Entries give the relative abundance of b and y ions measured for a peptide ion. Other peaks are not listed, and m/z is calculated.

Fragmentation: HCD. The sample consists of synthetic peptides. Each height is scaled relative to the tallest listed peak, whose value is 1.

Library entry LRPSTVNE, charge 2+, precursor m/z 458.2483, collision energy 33
148.060 0.480 [y1]
262.103 0.440 [y2]
270.192 0.340 [b2]
278.166 0.020 [b5++]
327.700 0.020 [b6++]
384.722 0.020 [b7++]
454.277 0.080 [b4]
555.325 1.000 [b5]
646.304 0.060 [y6]
654.393 0.850 [b6]
768.436 0.450 [b7]

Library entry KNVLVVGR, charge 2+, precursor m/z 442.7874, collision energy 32
175.119 0.430 [y1]
232.140 0.040 [y2]
243.145 0.100 [b2]
331.209 0.140 [y3]
342.214 0.130 [b3]
430.277 0.430 [y4]
543.361 0.710 [y5]
642.430 0.730 [y6]
756.473 1.000 [y7]

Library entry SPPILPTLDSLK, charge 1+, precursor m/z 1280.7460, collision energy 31
185.092 0.010 [b2]
282.145 0.030 [b3]
347.229 0.020 [y3]
395.229 0.090 [b4]
462.256 0.020 [y4]
508.313 0.300 [b5]
575.340 0.040 [y5]
605.366 0.020 [b6]
706.413 0.030 [b7]
773.440 1.000 [y7]
819.497 0.150 [b8]
886.524 0.270 [y8]
934.524 0.170 [b9]
999.608 0.020 [y9]
1021.556 0.100 [b10]
1096.661 0.320 [y10]
1134.641 0.210 [b11]
1193.714 0.070 [y11]

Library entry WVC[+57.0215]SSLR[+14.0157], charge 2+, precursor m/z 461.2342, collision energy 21
189.135 0.020 [y1]
286.155 0.300 [b2]
302.219 0.010 [y2]
318.660 0.040 [y5++]
368.195 0.020 [y6++]
389.251 0.030 [y3]
446.186 0.060 [b3]
476.283 0.140 [y4]
636.313 1.000 [y5]
735.382 0.150 [y6]

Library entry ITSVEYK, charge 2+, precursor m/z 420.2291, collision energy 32
147.113 0.220 [y1]
215.139 0.230 [b2]
310.176 1.000 [y2]
439.219 0.260 [y3]
538.287 0.140 [y4]
625.319 0.610 [y5]
726.367 0.710 [y6]

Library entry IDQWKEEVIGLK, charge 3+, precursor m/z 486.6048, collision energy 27
147.113 0.050 [y1]
229.118 0.100 [b2]
260.197 0.010 [y2]
317.218 0.090 [y3]
357.177 0.030 [b3]
430.302 0.080 [y4]
458.279 0.030 [y8++]
465.222 0.010 [b7++]
529.371 0.040 [y5]
551.319 0.120 [y9++]
615.348 0.130 [y10++]
658.413 0.040 [y6]
672.862 1.000 [y11++]
787.456 0.080 [y7]
915.551 0.050 [y8]
929.436 0.020 [b7]
1028.505 0.020 [b8]
1101.630 0.030 [y9]